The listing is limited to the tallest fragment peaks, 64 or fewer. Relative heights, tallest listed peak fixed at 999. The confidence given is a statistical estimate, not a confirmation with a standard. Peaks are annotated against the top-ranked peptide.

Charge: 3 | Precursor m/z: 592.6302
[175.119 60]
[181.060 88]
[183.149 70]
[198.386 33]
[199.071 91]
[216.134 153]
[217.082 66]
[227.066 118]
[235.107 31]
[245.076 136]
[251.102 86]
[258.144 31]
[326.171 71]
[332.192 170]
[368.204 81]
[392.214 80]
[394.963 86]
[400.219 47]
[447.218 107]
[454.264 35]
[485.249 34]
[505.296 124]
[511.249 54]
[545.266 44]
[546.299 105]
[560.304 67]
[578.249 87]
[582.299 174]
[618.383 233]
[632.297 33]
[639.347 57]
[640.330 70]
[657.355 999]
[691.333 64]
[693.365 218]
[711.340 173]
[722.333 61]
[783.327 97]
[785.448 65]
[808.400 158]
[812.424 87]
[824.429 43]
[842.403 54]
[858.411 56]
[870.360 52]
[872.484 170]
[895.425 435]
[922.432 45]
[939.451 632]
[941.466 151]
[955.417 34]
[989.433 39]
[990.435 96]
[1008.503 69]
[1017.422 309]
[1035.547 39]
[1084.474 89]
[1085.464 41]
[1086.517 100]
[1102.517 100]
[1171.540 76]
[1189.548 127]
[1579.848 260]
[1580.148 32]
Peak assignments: nothing assigned
Call: not identified

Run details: The biological material was derived from Schistosoma mansoni. The protein sample was treated with trypsin for digestion. Mass spectrometer used: Q Exactive HF.